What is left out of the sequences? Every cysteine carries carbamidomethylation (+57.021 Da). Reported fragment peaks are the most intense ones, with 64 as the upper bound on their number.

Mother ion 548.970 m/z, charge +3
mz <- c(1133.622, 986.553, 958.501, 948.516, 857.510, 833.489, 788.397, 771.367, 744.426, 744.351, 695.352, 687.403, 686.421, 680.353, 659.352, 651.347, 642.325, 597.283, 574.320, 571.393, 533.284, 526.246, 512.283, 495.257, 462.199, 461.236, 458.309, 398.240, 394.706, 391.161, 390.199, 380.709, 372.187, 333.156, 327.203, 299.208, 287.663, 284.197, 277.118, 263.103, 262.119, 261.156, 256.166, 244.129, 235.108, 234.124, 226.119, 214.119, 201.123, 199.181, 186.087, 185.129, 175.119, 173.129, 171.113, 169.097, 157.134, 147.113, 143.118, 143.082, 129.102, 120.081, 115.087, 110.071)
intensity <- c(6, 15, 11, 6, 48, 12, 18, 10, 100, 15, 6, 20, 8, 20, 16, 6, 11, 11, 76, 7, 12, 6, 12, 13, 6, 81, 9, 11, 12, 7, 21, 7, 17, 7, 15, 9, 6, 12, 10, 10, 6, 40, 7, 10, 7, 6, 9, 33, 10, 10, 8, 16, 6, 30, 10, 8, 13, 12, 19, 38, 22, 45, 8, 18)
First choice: AAALANFELGLLAENK
ID confidence: 99%
Next best: none close
Modified residues: none; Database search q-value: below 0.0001; Order not shown by the fragments: none
Assigned peaks:
115.087	a2
120.081	F immonium
129.102	y1-H2O
143.082	b2
143.118	internal LG-CO
147.113	y1
157.134	internal AL-CO
171.113	internal LG
185.129	internal AL
186.087	internal AN
214.119	b3
234.124	internal NF-CO
244.129	y2-NH3
256.166	internal AAL
261.156	y2
262.119	internal NF
277.118	internal FE
284.197	internal LGL
287.663	y5²⁺
299.208	a4
327.203	b4
333.156	internal ANF
372.187	y3-H2O
390.199	y3
391.161	internal NFE
398.240	b5
461.236	y4
462.199	internal ANFE
495.257	b6-NH3
512.283	b6
574.320	y5
642.325	b7-NH3
651.347	y12-NH3²⁺
659.352	b7
687.403	y6
744.426	y7
771.367	b8-NH3
788.397	b8
857.510	y8
958.501	b10
986.553	y9
1133.622	y10

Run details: Organisms in this study: Sulfurospirillum multivorans and Sulfurospirillum cavolei NBRC 109482. Experimental condition: material: cells; extract: crude extract, short SDS gel cleanup. Peptides were generated by digestion with trypsin. Note that the data were acquired on Orbitrap Fusion with HCD fragmentation.